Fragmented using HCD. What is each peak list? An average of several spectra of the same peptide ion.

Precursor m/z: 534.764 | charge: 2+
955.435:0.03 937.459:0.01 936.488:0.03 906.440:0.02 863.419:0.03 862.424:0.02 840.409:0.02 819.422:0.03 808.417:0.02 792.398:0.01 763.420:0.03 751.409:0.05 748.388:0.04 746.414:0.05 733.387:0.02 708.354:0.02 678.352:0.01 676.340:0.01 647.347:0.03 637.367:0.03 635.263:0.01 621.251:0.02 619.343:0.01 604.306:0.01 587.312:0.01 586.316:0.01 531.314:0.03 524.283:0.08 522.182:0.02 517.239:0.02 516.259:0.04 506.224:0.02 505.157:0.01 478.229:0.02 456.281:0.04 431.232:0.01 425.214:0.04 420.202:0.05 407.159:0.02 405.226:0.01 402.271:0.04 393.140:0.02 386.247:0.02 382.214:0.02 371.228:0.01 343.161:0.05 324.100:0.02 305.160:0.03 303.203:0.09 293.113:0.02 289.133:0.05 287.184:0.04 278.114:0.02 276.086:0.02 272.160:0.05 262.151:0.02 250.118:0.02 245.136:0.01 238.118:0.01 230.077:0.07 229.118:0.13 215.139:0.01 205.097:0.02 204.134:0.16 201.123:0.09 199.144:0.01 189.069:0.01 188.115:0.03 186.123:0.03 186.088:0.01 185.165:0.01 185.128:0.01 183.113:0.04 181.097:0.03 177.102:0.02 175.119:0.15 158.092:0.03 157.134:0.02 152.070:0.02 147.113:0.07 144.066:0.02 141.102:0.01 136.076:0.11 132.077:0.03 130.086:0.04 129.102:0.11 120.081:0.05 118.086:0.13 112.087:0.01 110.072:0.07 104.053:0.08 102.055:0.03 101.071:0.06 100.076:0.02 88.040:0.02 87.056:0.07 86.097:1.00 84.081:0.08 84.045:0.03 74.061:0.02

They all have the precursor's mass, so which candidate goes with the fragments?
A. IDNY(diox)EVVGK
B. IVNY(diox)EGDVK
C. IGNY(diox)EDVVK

Option: A; peptide: IDNY(diox)EVVGK.

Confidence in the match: very high
Ion assignments: 84.045 (immonium E-H2O), 84.081 (immonium K-NH3), 86.097 (immonium L/I), 87.056 (immonium N), 88.040 (immonium D), 102.055 (immonium E), 129.102 (y1-H2O), 130.086 (y1-NH3), 136.076 (immonium Y), 147.113 (y1), 186.123 (y2-H2O), 199.144 (internal VV), 201.123 (a2), 204.134 (y2), 229.118 (b2), 230.077 (internal DN), 303.203 (y3), 343.161 (b3), 402.271 (y4), 531.314 (y5), 708.354 (y6-H2O), 840.409 (y7), 955.435 (y8)